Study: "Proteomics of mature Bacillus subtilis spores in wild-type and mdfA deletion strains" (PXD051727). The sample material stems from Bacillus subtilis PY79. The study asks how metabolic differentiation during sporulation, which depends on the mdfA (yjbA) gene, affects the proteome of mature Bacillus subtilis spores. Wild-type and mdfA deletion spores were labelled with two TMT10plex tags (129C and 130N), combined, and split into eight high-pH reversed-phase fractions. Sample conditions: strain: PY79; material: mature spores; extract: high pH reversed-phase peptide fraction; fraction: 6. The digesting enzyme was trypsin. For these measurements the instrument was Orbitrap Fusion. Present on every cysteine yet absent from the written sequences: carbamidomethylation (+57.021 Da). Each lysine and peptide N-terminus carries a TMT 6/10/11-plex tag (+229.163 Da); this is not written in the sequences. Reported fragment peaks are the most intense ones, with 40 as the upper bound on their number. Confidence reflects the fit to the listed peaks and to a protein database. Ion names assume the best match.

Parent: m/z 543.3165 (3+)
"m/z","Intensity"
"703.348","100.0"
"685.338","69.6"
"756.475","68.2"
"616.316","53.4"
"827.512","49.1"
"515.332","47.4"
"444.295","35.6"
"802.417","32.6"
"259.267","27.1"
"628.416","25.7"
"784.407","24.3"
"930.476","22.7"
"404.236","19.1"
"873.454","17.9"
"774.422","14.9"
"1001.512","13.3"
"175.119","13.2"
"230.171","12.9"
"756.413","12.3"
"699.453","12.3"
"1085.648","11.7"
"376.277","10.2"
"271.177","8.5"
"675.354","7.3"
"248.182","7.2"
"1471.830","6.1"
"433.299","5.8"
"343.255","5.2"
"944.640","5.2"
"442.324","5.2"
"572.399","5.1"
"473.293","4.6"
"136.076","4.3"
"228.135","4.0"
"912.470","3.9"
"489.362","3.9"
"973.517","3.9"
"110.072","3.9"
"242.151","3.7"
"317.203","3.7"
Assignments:
y1 175.119
y4 444.295
y5 515.332
y6 628.416
y7 699.453
y8 756.475
y9 827.512
b1 317.203
b2 404.236
y2-NH3 271.177
b5-NH3 685.338
b6-NH3 784.407
b8-NH3 912.470
a3 473.293
internal VAG 228.135
internal GAL 242.151
whole tag 230.171
Proposed peptide: SSPNSVAGALAGVLR
Est. probability: 0.99
Modifications: only the fixed ones; Mass error: +1.3 ppm; Explained intensity: 52%; Cleavages seen: 9 of 14; Source protein: Stage V sporulation protein S (spoVS, P45693); Neutral mass: 1626.928 Da